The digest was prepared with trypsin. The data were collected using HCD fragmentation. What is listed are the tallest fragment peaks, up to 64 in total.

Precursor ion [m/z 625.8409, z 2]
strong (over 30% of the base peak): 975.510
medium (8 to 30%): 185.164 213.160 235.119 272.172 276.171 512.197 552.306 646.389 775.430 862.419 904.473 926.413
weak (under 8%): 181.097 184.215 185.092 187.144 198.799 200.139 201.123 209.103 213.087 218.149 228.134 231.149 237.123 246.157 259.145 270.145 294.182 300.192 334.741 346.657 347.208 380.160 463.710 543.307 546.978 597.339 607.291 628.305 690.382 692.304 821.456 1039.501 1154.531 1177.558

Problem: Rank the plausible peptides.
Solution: FKAEESALLSR
Assignment confidence: 0.99
Runners-up: none close

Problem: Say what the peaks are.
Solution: 646.389 (y6), 775.430 (y7), 904.473 (y8), 975.510 (y9), 552.306 (y10²⁺), 276.171 (b2), 347.208 (b3), 259.145 (b2-NH3), 200.139 (internal KA), 201.123 (internal LS)

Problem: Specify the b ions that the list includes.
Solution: b2 and b3.

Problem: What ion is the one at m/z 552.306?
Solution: m/z 552.306 is due to y10²⁺, that is, the last 10 residues (KAEESALLSR), charge 2+.

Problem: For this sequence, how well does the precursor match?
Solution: +0.5 ppm, based on a calculated m/z of 625.8406.